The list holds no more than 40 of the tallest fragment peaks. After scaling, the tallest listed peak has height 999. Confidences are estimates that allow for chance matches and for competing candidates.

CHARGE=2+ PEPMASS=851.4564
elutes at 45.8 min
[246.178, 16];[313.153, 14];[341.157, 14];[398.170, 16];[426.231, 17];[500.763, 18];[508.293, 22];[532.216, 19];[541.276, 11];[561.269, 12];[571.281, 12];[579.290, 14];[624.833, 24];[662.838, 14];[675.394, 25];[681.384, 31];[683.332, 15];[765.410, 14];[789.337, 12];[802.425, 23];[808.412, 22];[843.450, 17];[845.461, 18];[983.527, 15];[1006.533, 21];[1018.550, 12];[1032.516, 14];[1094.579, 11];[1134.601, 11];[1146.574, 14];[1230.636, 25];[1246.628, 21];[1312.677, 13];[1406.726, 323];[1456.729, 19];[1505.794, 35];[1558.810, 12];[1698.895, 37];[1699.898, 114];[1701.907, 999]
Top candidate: VPVPDGSLTDITFNVK
Reliability: 0.90
Modifications: none; Calculated monoisotopic mass: 1700.8985 Da; Share of listed intensity explained: 68%; Bond coverage: 5 of 15; Precursor neutral mass: 1700.898 Da; Order not shown by the fragments: V1-P2, P4-L8, T9-I11, T12-N14, V15-K16
Peak identities:
246.178,y2
765.410,b8
1094.579,b11
1406.726,y13
1456.729,b14
1505.794,y14
1701.907,p

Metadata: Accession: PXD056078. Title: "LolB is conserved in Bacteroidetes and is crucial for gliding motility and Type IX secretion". The sample derives from Flavobacterium johnsoniae. The digest was prepared with trypsin. MS instrument: timsTOF Pro.